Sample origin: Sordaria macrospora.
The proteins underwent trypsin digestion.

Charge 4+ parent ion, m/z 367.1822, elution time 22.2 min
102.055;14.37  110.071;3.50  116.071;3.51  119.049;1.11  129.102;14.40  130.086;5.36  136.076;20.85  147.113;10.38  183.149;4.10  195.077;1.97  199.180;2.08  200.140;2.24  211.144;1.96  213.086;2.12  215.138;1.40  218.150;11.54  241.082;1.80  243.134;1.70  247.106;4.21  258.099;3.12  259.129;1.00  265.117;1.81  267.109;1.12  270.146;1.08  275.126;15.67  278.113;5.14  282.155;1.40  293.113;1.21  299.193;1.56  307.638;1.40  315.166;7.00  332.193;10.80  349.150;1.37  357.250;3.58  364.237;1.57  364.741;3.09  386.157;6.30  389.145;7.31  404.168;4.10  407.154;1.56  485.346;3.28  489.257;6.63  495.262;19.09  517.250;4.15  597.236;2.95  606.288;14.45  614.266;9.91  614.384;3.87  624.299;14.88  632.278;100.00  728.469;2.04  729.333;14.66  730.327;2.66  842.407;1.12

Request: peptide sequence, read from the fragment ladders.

The precursor appears at m/z 367.1822 with charge 4+; its neutral mass is 1464.700 Da.

Beginning at water plus a proton (19.018), read the y ions from the C-terminus:
y1 147.113: +128.095 = K
y2 218.150: +71.037 = A
y3 332.193: +114.043 = N
y4 495.262: +163.069 = Y
y5 624.299: +129.037 = E
Step from the last y ion to MH+: 841.41 = a gap, left open

b ladder from the N-terminus, baseline proton = 1.007:
b2 275.126: +274.119 = a gap consistent with H + H
b3 404.168: +129.042 = E
b4 517.250: +113.082 = L/I
b5 632.278: +115.028 = D
b6 729.333: +97.055 = P
b7 842.407: +113.074 = L/I

Result: [274.119]ELDPLEYNAK, incomplete where a mass is shown. Each L may be isoleucine.

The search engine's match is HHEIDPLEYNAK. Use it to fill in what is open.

- HH: calculated 274.118, observed 274.119
The peptide's calculated mass is 1464.700 Da.

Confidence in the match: 99%
Peak labels: 147.113 [y1], 218.150 [y2], 332.193 [y3], 495.262 [y4], 624.299 [y5], 275.126 [b2], 404.168 [b3], 517.250 [b4], 259.129 [b4++], 632.278 [b5], 729.333 [b6], 842.407 [b7], 129.102 [y1-H2O], 130.086 [y1-NH3], 200.140 [y2-H2O], 315.166 [y3-NH3], 606.288 [y5-H2O], 386.157 [b3-H2O], 614.266 [b5-H2O], 307.638 [b5-H2O++], 489.257 [a4], 183.149 [internal-PL-CO], 211.144 [internal-PL], 213.086 [internal-DP], 215.138 [internal-EI-CO], 243.134 [internal-EI], 265.117 [internal-EY-CO], 267.109 [internal-HE], 278.113 [internal-YN], 293.113 [internal-EY], 349.150 [internal-YNA], 389.145 [internal-EYN-H2O], 407.154 [internal-EYN], 102.055 [Imm-E], 110.071 [Imm-H], 136.076 [Imm-Y]